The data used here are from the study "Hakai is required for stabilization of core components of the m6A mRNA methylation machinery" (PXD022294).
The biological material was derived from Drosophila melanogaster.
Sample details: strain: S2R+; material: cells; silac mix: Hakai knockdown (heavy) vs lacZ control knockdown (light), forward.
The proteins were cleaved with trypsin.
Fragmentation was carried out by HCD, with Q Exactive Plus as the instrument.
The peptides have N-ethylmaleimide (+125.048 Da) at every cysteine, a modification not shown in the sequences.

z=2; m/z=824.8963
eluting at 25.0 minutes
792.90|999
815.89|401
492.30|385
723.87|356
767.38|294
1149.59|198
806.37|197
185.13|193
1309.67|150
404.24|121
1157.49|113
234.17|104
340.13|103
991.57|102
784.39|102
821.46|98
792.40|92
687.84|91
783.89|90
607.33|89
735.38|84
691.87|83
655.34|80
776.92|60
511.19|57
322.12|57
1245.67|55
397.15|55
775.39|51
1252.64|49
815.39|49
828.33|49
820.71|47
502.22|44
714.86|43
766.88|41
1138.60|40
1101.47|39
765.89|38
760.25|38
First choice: DSHGNM(+15.99)GLTIDGNK(+8.01)R(+10.01)
Chance of being right: 0.99
Modifications: oxidation on M6, a heavy SILAC label on K14 and a heavy SILAC label on R15
Chemical formula: C52[13C]12H107N17[15N]6O25S
Calculated monoisotopic mass: 1647.7754 Da
Precursor mass error: +1.6 ppm
Protein: Regulator of chromosome condensation (Rcc1, P25171)
Protein's organism: Drosophila melanogaster
Measured neutral mass: 1647.778 Da
Order taken from the database: G7-L8, T9-I10, G12-K14
Annotated peaks: y1 (185.13), y4 (492.30), y5 (607.33), y7 (821.46), y9 (991.57), y10 (1138.60), y11 (1252.64), y12 (1309.67), y12++ (655.34), y13++ (723.87), y14++ (767.38), b3 (340.13), b4 (397.15), b5 (511.19), b8 (828.33), b11 (1157.49), y12-CH4SO (1245.67), y13-CH4SO++ (691.87), y13-H2O++ (714.86), y14-CH4SO++ (735.38), b3-H2O (322.12), prec-CH4SO++ (792.90), prec-H2O++ (815.89)